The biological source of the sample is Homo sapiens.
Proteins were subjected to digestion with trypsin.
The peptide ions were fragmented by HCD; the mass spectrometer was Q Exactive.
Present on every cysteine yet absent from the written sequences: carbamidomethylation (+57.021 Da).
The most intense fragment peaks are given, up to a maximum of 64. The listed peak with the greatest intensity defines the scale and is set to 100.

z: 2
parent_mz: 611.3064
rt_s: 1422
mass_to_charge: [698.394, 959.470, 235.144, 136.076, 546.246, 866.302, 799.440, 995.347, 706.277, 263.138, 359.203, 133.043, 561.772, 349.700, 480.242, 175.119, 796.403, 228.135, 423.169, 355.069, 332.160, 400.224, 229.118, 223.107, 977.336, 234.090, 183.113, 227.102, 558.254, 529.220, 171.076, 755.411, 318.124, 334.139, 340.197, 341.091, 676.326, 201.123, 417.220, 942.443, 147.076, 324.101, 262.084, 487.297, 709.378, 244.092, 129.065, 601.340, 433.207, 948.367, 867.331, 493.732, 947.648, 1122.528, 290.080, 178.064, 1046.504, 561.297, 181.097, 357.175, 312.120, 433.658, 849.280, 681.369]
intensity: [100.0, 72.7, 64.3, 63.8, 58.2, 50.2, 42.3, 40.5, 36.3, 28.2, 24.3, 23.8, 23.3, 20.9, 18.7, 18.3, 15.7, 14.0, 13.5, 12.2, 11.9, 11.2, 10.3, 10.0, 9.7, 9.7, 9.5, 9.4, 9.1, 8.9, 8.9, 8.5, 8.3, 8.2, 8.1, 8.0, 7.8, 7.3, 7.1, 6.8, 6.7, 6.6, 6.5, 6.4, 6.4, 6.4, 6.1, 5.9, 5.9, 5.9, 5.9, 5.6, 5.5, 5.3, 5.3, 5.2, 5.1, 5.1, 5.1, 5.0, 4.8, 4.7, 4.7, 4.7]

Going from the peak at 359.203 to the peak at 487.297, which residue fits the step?
Subtraction gives 128.094, which matches the residue mass of lysine (K) (128.095).

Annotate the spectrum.
y1+ at 175.119; y3+ at 359.203; y4+ at 487.297; y5+ at 601.340; y6+ at 698.394; y6++ at 349.700; y7+ at 799.440; y7++ at 400.224; y8+ at 959.470; y8++ at 480.242; y9+ at 1122.528; y9++ at 561.772; b2+ at 263.138; b3+ at 423.169; y6-NH3+ at 681.369; b8-H2O+ at 942.443; a2+ at 235.144; internal CT-CO at 234.090; internal CT at 262.084; internal YC at 324.101; internal PNK at 340.197; Imm-C(cam) at 133.043; Imm-Y at 136.076

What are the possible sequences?
VYCTPNKPSR (confidence 0.99)

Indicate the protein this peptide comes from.
Sarcoplasmic/endoplasmic reticulum calcium ATPase 2 (ATP2A2, P16615), residues 496 to 505.

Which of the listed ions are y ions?
y1, y3, y4, y5, y6, y7, y8 and y9.